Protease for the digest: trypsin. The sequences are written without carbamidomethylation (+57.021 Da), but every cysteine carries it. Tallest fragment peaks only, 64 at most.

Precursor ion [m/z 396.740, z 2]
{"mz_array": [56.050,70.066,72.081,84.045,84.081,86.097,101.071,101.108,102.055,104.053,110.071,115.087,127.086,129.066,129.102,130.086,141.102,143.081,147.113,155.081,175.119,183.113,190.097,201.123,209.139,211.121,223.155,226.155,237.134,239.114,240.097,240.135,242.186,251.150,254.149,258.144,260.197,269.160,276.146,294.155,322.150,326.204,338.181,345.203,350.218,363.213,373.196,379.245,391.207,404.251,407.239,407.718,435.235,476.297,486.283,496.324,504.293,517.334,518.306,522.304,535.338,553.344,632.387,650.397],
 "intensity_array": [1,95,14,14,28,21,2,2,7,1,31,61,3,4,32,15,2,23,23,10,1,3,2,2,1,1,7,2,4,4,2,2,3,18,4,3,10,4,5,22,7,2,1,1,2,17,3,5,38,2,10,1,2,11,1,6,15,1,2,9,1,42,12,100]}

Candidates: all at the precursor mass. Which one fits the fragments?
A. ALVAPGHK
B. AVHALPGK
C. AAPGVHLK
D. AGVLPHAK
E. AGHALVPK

Option: C; peptide: AAPGVHLK.

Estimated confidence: very strong
Annotation:
* 70.066 = immonium P
* 72.081 = immonium V
* 84.081 = immonium K-NH3
* 86.097 = immonium L/I
* 101.108 = immonium K
* 110.071 = immonium H
* 115.087 = a2
* 127.086 = internal PG-CO
* 129.102 = y1-H2O
* 130.086 = y1-NH3
* 143.081 = b2
* 147.113 = y1
* 155.081 = internal PG
* 209.139 = internal VH-CO
* 223.155 = internal HL-CO
* 237.134 = internal VH
* 240.135 = b3
* 242.186 = y2-H2O
* 251.150 = internal HL
* 254.149 = internal PGV
* 260.197 = y2
* 294.155 = internal GVH
* 350.218 = internal VHL
* 379.245 = y3-H2O
* 391.207 = internal PGVH
* 407.239 = internal GVHL
* 496.324 = y4
* 504.293 = internal PGVHL
* 553.344 = y5
* 650.397 = y6